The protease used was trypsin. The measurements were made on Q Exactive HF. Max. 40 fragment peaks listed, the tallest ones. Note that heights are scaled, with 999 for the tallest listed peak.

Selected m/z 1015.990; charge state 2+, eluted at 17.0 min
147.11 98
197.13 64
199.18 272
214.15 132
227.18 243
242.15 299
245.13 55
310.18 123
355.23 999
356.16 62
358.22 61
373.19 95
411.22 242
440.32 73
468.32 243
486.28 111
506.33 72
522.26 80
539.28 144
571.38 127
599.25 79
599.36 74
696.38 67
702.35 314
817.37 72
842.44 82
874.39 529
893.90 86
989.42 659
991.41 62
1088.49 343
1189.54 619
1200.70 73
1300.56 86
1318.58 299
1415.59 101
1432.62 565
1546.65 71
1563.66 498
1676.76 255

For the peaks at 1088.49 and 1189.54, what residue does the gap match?
The gap equals 101.05 and corresponds to threonine (T), which has a residue mass of 101.05.

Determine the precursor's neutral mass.
2029.965 Da, where the mass equals 2 times (m/z − 1.00728).

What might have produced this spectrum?
LLQLMNETVDGDYQTYK
Certainty: confident, 99%

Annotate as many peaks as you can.
147.11 y1, 310.18 y2, 411.22 y3, 539.28 y4, 702.35 y5, 817.37 y6, 874.39 y7, 989.42 y8, 1088.49 y9, 1189.54 y10, 1318.58 y11, 1432.62 y12, 1563.66 y13, 1676.76 y14, 227.18 b2, 355.23 b3, 468.32 b4, 599.36 b5, 842.44 b7, 522.26 y4-NH3, 1300.56 y11-H2O, 1415.59 y12-NH3, 893.90 y15-H2O 2+, 696.38 b6-NH3, 199.18 a2, 440.32 a4, 214.15 int LQ-CO, 242.15 int LQ, 245.13 int LM, 373.19 int QLM, 486.28 int LQLM

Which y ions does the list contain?
y1, y2, y3, y4, y5, y6, y7, y8, y9, y10, y11, y12, y13 and y14.

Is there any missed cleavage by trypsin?
None were missed.

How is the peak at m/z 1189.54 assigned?
That's y10 at m/z 1189.54, in other words the last 10 residues (TVDGDYQTYK), charge 1+.

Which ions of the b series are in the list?
b2, b3, b4, b5 and b7.